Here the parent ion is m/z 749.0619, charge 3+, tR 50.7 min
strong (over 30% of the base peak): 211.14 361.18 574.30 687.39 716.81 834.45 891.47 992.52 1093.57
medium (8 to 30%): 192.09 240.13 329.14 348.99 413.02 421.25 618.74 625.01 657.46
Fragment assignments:
y3 +GER 361.18
y5 +NV 574.30
y6 +I 687.39
y7 +F 834.45
y8 +G 891.47
y9 +T 992.52
y10 +T 1093.57
b3-H2O 240.13
int. PL 211.14
First choice: LSGLEPLVVDETTGFINVGER [probable]
Molecular formula: C99H161N25O34 | Theoretical neutral mass: 2244.1638 Da | Matched intensity: 68% | Source protein: Methionine synthase (metH, Q8KBD1) | Position in protein: 340-360 | Organism: Chlorobaculum tepidum | Measured neutral mass: 2244.164 Da

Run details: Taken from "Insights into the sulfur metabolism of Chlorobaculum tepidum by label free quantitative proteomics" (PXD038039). Origin (species): Chlorobaculum tepidum TLS. Recorded for this sample: material: extracellular sulfur globules; time: 40 hours post incubation. Protease: trypsin. The fragments were produced by HCD.